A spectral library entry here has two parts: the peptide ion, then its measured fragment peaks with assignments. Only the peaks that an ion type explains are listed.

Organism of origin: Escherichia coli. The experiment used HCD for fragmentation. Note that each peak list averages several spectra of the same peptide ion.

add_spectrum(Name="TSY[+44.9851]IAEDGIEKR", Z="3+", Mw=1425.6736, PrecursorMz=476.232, mzs=[102.055, 136.076, 143.118, 143.597, 157.134, 171.077, 171.113, 173.092, 175.119, 185.129, 201.087, 207.626, 227.066, 245.077, 273.175, 301.685, 303.214, 316.114, 344.191, 359.198, 414.244, 414.714, 423.720, 429.200, 432.257, 459.238, 506.773, 515.780, 545.340, 602.364, 699.375, 700.364, 717.389, 828.424, 846.431, 899.461, 900.450, 917.468, 1030.555], intensities=[13.67, 40.67, 7.53, 2.89, 10.00, 5.23, 2.31, 10.58, 20.89, 11.73, 13.29, 2.50, 2.90, 2.84, 4.60, 35.82, 28.15, 5.67, 3.29, 21.41, 2.91, 19.40, 18.55, 2.70, 40.14, 100.00, 4.50, 54.20, 8.51, 41.53, 3.11, 2.22, 48.05, 6.11, 31.49, 5.64, 2.97, 63.87, 7.32], ann=["imm. E", "imm. Y", "internal GI-CO", "y2-NH3++", "internal IA-CO", "b2-H2O", "internal GI", "internal AE-CO", "y1", "internal IA", "internal AE", "y3-H2O++", "internal ED-H2O", "internal ED", "y4++", "y5++", "y2", "internal AED", "y9+++", "y6++", "y3-H2O", "y7-H2O++", "y7++", "internal IAED", "y3", "y8++", "y9-H2O++", "y9++", "y4", "y5", "y6-H2O", "y6-NH3", "y6", "y7-H2O", "y7", "y8-H2O", "y8-NH3", "y8", "y9"])
Posterior probability: 99%

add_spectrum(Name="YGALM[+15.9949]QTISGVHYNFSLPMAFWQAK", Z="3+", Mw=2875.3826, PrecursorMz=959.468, mzs=[218.152, 221.094, 242.151, 244.132, 292.132, 346.211, 377.223, 405.218, 447.213, 532.292, 679.362, 750.393, 870.424, 948.489, 978.493, 991.992, 1048.537, 1090.547, 1091.572, 1099.054, 1099.564, 1154.578, 1178.612, 1307.669, 1308.669, 1325.692, 1326.687, 1439.704, 1440.727, 1602.779, 1739.841], intensities=[9.78, 59.76, 15.97, 19.41, 100.00, 9.74, 22.65, 17.21, 9.79, 20.17, 15.10, 14.45, 16.96, 12.64, 72.68, 17.73, 10.33, 12.23, 11.95, 17.22, 27.66, 24.17, 16.16, 24.47, 27.74, 8.49, 9.98, 14.27, 12.74, 13.14, 11.91], ann=["y2", "b2", "internal GAL", "internal SGV", "b3", "y3", "a4", "b4", "internal PMAF", "y4", "y5", "y6", "y14++", "y16++", "y8", "y17++", "y18++", "b20-H2O++", "y9", "y19++", "y19++ M+1", "y20-NH3++", "y10", "y11-H2O", "y11-NH3", "y11", "y11 M+1", "y12", "y12 M+1", "y13", "y14"])
Posterior probability: 99%

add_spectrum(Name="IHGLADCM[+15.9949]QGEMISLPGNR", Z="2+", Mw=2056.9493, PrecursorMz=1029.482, mzs=[175.119, 223.156, 251.151, 308.172, 346.182, 393.260, 421.255, 426.209, 443.238, 464.298, 492.294, 556.325, 607.321, 643.355, 710.328, 756.434, 887.473, 888.463, 1073.545, 1201.604], intensities=[10.64, 12.52, 74.30, 36.86, 3.99, 9.48, 16.99, 7.03, 100.00, 3.96, 14.78, 12.58, 13.95, 34.40, 7.76, 11.04, 15.85, 8.29, 24.92, 14.22], ann=["y1", "a2", "b2", "b3", "y3", "a4", "b4", "y4-NH3", "y4", "a5", "b5", "y5", "b6", "y6", "b7", "y7", "y8", "y8 M+1", "y10", "y11"])
Posterior probability: 95%

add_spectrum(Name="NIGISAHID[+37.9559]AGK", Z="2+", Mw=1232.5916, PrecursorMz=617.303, mzs=[86.098, 101.108, 110.072, 129.103, 130.087, 147.114, 186.124, 200.141, 204.136, 228.136, 275.171, 284.198, 285.156, 366.164, 428.147, 471.213, 471.708, 475.227, 480.220, 503.741, 506.729, 515.736, 535.240, 535.736, 536.231, 541.230, 544.250, 560.281, 608.297, 678.292, 749.327, 988.455, 1006.484, 1087.487], intensities=[34.78, 5.85, 19.09, 37.81, 7.70, 11.89, 4.79, 25.49, 7.48, 10.22, 4.45, 6.22, 4.41, 17.08, 2.43, 8.35, 7.57, 2.44, 100.00, 7.92, 3.25, 11.93, 6.45, 12.33, 3.22, 2.71, 34.37, 9.46, 86.58, 2.48, 2.75, 2.64, 10.66, 3.13], ann=["imm. L/I", "imm. K", "imm. H", "y1-H2O", "y1-NH3", "y1", "y2-H2O", "a2", "y2", "b2", "y3", "internal IGI", "b3", "y7-H2O++", "y4", "b9-H2O++", "b9-NH3++", "y9++", "b9++", "y10++", "b10-H2O++", "b10++", "b11-H2O++", "b11-NH3++", "b11-NH3++ M+1", "y5", "b11++", "y11++", "parent-H2O++", "y6", "y7", "y10-H2O", "y10", "b11"])
Posterior probability: 99%

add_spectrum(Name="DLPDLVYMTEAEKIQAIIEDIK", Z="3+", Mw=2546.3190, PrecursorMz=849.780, mzs=[201.125, 229.120, 244.132, 260.200, 730.447, 750.395, 801.453, 866.463, 929.526, 948.006, 948.496, 997.533, 1042.610, 1111.590, 1160.118], intensities=[100.00, 27.53, 41.82, 42.37, 16.75, 17.45, 23.98, 29.79, 25.78, 73.64, 49.77, 29.12, 24.84, 25.94, 30.91], ann=["a2", "b2", "y4-NH3++", "y2", "y6", "y13++", "y7", "y15++", "y8", "y16++", "y16++ M+1", "y17++", "y9", "y19++", "y20++"])
Posterior probability: 99%

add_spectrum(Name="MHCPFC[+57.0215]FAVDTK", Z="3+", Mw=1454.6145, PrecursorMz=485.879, mzs=[104.054, 110.072, 116.072, 120.082, 129.103, 130.087, 143.119, 147.114, 171.114, 187.109, 191.119, 215.105, 217.084, 219.114, 230.153, 248.162, 267.150, 269.109, 286.141, 338.131, 345.179, 363.190, 372.119, 387.190, 444.248, 462.259, 533.297, 588.247, 616.237, 680.366], intensities=[5.62, 15.86, 9.78, 100.00, 21.55, 6.42, 8.14, 15.45, 5.17, 3.86, 6.91, 2.82, 2.09, 9.38, 8.09, 46.70, 2.71, 21.86, 2.69, 4.10, 3.94, 17.42, 2.56, 2.19, 2.95, 22.81, 21.64, 3.02, 2.06, 20.37], ann=["imm. M", "imm. H", "y2-NH3++", "imm. F", "y1-H2O", "y1-NH3", "internal AV-CO", "y1", "internal AV", "internal VD-CO", "internal FA-CO", "internal VD", "internal DT", "internal FA", "y2-H2O", "y2", "y5++", "b2", "internal AVD", "internal HCP", "y3-H2O", "y3", "b3", "internal AVDT", "y4-H2O", "y4", "y5", "a5", "b5", "y6"])
Posterior probability: 99%